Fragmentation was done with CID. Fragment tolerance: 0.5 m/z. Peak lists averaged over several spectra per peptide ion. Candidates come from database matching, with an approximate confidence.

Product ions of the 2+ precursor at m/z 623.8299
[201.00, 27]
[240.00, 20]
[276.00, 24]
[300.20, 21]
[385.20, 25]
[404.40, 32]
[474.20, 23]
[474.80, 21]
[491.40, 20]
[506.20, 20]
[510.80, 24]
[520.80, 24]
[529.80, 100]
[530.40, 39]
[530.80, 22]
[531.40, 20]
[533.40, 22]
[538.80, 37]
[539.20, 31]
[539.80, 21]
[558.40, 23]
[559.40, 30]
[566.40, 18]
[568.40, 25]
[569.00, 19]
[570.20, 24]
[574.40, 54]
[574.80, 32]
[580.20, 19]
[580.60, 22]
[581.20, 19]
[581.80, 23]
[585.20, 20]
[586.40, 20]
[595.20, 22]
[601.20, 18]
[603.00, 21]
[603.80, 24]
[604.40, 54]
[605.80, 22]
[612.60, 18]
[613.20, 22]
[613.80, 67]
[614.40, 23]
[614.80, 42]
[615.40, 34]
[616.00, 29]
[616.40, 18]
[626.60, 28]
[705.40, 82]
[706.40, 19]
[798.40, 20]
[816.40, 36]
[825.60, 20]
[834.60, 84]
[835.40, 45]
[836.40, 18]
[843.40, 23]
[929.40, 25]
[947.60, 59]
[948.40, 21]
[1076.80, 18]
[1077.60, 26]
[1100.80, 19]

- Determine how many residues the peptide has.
  Its length is 11 residues.

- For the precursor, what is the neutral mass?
  1245.645 Da, found by subtracting 1.00728 from the m/z and multiplying the difference by 2.

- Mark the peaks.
  276.00  y2
404.40  y3
533.40  y4
604.40  y5
705.40  y6
834.60  y7
947.60  y8
1076.80  y9
538.80  y9²⁺
574.40  y10²⁺
300.20  b3
843.40  b8
1100.80  b10
825.60  b8-H2O
385.20  a4
706.40  y6 13C
835.40  y7 13C
948.40  y8 13C

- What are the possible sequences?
  VAEIETAEKEK [99%]

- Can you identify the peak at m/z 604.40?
  Peak m/z 604.40 -> y5: the last 5 residues (AEKEK), charge 1+.

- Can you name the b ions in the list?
  b3, b8 and b10.